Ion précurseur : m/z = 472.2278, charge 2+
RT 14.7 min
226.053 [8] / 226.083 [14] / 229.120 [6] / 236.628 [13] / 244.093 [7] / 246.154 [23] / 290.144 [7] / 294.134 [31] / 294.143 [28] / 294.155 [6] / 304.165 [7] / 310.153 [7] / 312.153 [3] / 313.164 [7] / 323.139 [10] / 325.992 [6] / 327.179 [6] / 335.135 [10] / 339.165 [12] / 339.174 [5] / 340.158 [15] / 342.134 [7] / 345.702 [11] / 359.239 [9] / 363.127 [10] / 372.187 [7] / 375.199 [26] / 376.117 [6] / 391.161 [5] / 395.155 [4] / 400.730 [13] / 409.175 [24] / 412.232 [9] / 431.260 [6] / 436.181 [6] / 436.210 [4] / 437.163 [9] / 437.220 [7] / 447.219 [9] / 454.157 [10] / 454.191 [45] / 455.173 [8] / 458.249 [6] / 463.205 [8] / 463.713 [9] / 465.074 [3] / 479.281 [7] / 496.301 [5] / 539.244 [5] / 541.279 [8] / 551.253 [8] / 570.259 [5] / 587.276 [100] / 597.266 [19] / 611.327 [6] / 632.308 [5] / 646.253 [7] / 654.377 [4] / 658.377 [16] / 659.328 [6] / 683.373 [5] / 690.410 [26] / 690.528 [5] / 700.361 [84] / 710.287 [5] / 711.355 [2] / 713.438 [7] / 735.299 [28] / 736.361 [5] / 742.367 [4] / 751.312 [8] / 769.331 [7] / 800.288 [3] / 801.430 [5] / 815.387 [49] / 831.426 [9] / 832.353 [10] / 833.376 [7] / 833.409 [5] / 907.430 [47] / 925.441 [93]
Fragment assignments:
226.083 b2-H2O
236.628 y4++
244.093 b2
246.154 y2
294.143 y5++
339.165 b3-H2O
375.199 y3
454.191 b4-H2O
455.173 b4-NH3
463.713 precursor-NH3++
551.253 b5-H2O
570.259 y5-NH3
587.276 y5
700.361 y6
751.312 b7-H2O
769.331 b7
815.387 y7
Peptide call: QDLDPEAR
Certainty: confident
Competing matches: none found
Mods: none | Formula: C38H62N12O16 | Share of listed intensity explained: 40% | Bonds covered: 7 of 7 | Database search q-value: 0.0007 | Organism: Caulobacter vibrioides | Precursor neutral mass: 942.441 Da

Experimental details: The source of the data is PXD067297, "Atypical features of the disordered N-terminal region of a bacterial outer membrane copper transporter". The specimen is from Caulobacter vibrioides NA1000. Sample details: strain: NA1000; medium: PYE. Cleavage enzyme: trypsin. The instrument in this experiment was timsTOF Pro.